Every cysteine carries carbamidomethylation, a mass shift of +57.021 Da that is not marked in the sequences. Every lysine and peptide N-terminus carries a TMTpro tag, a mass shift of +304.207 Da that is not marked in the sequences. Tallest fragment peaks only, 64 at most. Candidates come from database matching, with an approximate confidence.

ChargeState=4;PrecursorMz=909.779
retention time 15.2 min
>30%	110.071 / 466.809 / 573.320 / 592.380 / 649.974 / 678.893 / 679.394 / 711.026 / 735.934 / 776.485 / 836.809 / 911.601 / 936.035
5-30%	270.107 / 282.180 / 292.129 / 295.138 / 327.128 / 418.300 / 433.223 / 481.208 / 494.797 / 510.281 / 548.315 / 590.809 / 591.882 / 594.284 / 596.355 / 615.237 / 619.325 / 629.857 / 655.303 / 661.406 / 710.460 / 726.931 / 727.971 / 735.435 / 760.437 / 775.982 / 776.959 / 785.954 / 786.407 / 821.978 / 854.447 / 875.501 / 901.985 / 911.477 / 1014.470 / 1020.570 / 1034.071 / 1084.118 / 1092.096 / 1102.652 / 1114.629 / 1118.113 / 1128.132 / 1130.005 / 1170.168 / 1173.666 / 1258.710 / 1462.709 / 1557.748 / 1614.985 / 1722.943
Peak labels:
110.07	immonium H
573.32	b7++
591.88	y8++
629.86	b8++
679.39	b9++
726.93	b10-H2O++
735.93	b10++
760.44	y20+++
775.98	y12++
821.98	b12++
911.60	y5
936.04	b14++
1092.10	b18++
1258.71	b8
Peptide candidates: {"EREPSLQ[Deamidated]LVLTALDGGTPALSASLPIHIK": "uncertain, 60%"}
Measured neutral mass: 3635.087 Da

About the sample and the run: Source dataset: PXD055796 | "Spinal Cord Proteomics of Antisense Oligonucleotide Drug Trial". Sample origin: Homo sapiens. Sample details: run type: fraction series; material: spinal cord tissue; extract: high-pH reversed-phase peptide fraction; fraction: 24. The enzyme used for digestion was trypsin. Data were collected with HCD fragmentation on Orbitrap Astral.